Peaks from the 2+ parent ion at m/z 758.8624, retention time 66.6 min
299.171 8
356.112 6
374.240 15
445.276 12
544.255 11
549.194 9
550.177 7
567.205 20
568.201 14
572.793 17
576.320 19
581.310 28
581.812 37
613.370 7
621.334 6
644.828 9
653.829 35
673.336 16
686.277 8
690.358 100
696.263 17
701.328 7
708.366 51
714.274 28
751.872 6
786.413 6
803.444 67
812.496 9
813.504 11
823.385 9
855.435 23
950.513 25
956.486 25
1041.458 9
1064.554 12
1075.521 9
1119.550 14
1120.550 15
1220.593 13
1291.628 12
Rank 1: (-18.01)-EDEPNFINMANLK - 0.70
Peak annotations:
299.171	ANL internal
356.112	b3
374.240	y3
445.276	y4
549.194	b5-H2O
550.177	b5-NH3
567.205	b5
572.793	y10-NH3²⁺
576.320	y5
581.310	y10²⁺
581.812	y10²⁺ isotope
673.336	y6-NH3
686.277	a6
690.358	y6
696.263	b6-H2O
714.274	b6
786.413	y7-NH3
803.444	y7
950.513	y8
1064.554	y9

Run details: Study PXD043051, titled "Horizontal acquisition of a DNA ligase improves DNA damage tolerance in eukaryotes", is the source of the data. Organism(s): Adineta vaga. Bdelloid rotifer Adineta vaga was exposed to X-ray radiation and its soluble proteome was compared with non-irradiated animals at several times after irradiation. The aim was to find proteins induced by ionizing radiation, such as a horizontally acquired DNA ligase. Sample details: material: whole animal soluble protein extract. Digestion of the proteins employed trypsin. Note that the instrument was timsTOF Pro.